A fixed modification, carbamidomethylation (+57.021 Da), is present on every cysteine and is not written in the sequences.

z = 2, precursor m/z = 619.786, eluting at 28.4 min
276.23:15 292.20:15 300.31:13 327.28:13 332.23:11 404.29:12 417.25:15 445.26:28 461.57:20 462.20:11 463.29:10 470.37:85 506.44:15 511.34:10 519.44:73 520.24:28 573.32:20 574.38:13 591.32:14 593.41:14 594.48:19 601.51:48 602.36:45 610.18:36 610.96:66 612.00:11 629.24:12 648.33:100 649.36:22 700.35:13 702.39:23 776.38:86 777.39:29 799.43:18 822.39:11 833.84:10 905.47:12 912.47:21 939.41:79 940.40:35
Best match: EAVYQEDQTR
Reliability: almost certain, 99%
Next best: nothing close
Elemental formula: C51H79N15O21 | Calculated monoisotopic mass: 1237.5575 Da | Matched intensity: 56% | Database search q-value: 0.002 | Protein's organism: Magallana gigas | Measured neutral mass: 1237.557 Da | Stretches of unproven order: E1-V3, E6-D7, T9-R10
Peaks accounted for:
- y2, 276.23
- b3, 300.31
- y3, 404.29
- b4-H2O, 445.26
- b4, 463.29
- y7++, 470.37
- b5-H2O, 573.32
- b5, 591.32
- p-H2O++, 610.96
- y5, 648.33
- y5 13C, 649.36
- b6-H2O, 702.39
- y6, 776.38
- y6 13C, 777.39
- y7, 939.41
- y7 13C, 940.40

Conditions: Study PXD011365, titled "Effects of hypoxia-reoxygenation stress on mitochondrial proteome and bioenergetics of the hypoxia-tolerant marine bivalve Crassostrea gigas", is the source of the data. Sample from Magallana gigas. The sample: material: gill mitochondria; extract: phosphoprotein-enriched mitochondrial proteins. Protein cleavage by trypsin. Peptides were fragmented with CID. Low-resolution MS/MS; allow 0.5 m/z on fragment masses.